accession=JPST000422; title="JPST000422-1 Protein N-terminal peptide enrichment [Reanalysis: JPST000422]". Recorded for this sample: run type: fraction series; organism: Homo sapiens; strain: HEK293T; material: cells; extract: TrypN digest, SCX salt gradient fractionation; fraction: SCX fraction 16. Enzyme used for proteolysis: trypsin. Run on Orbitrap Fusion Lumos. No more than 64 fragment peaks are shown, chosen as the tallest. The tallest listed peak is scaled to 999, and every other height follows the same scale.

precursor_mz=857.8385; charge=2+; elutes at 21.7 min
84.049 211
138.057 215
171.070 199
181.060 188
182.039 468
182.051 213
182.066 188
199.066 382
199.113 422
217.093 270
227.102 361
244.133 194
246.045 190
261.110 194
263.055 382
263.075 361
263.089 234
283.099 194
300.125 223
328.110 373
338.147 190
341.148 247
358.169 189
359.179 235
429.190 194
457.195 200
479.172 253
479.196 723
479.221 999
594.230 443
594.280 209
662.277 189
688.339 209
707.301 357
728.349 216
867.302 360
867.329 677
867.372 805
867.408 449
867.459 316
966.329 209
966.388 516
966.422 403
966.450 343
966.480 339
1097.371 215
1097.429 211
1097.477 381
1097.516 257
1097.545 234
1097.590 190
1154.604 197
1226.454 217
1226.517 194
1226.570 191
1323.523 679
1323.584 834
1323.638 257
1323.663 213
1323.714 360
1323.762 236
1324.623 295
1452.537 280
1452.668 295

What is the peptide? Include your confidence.
DM[+15.9949]EPEMVC[+57.0215]IDSC[+57.0215]GR [firm]

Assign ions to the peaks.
{"y4+": 479.196, "y5+ +D": 594.230, "y6+ +I": 707.301, "y7+ +C[+57.0215]": 867.329, "y8+ +V": 966.422, "y9+ +M": 1097.477, "y10+ +E": 1226.517, "y11++ +P": 662.277, "y12+ +E": 1452.537, "b2+ +DM[+15.9949]": 263.075, "b11+": 1323.523, "b3-CH4SO+": 328.110}

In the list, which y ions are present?
y4, y5, y6, y7, y8, y9, y10, y11 and y12.

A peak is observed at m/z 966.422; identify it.
At m/z 966.422 the ion is y8+, which denotes the last 8 residues (VCIDSCGR), charge 1+.

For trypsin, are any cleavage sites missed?
No site was missed.

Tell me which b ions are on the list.
b2 and b11.